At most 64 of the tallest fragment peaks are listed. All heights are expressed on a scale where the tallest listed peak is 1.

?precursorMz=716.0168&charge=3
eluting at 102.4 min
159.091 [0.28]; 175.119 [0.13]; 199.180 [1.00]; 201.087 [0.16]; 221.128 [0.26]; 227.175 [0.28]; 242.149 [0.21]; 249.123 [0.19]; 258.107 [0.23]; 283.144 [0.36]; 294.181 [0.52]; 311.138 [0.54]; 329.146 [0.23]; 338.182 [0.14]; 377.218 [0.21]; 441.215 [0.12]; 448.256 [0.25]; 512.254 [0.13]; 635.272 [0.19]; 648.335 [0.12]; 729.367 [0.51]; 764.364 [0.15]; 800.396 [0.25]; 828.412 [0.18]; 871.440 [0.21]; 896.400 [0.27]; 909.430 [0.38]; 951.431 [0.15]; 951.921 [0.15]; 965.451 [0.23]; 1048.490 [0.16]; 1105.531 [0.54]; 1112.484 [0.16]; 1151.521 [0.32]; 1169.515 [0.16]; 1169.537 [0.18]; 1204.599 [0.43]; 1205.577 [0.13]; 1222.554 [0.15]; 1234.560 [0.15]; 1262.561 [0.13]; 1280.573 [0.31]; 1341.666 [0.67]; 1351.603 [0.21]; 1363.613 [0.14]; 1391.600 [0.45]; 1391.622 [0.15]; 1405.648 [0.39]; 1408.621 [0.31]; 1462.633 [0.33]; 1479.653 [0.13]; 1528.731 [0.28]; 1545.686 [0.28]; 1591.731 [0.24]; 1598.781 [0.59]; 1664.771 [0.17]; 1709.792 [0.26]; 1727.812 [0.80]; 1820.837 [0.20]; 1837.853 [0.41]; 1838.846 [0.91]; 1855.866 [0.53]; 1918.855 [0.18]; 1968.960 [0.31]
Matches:
* ILQEAWHVGRDEAEAM[Oxidation]FK (99%)
Monoisotopic mass: 2145.0313 Da
Explained intensity: 38%
Bond coverage: 9 of 17
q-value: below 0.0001
Protein: EF-hand domain-containing protein (A0A5K4FCA5)
Residues: 322-339
Neutral mass: 2145.029 Da
Peak identities: 159.091 -> imm. W, 199.180 -> a2, 227.175 -> b2, 294.181 -> y2, 329.146 -> int(QEA), 377.218 -> y3-CH4SO, 441.215 -> y3, 448.256 -> y4-CH4SO, 512.254 -> y4, 648.335 -> y6-CH4SO, 896.400 -> y15 2+, 951.431 -> y16-H2O 2+, 951.921 -> y16-NH3 2+, 1112.484 -> y9, 1151.521 -> y10-H2O, 1169.515 -> y10, 1204.599 -> y11-CH4SO, 1405.648 -> y12, 1591.731 -> y13, 1727.812 -> y15-CH4SO, 1855.866 -> y16-CH4SO, 1968.960 -> y17-CH4SO

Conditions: Sample organism: Schistosoma mansoni. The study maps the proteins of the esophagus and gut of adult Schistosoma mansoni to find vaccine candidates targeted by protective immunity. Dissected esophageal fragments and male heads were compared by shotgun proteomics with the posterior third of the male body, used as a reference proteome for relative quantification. Adult worms perfused from mice at 45 days, fixed in RNAlater, microdissected; sonicated, RapiGest denaturation, reduction/alkylation, trypsin digestion; nano-LC-MS/MS DDA on Q Exactive HF, Orbitrap Fusion (CID/HCD) or Q Exactive (geLC). Sample conditions: material: male posterior third (back end); time: adult, 45 days after mouse infection; sex: male. The digesting enzyme was trypsin.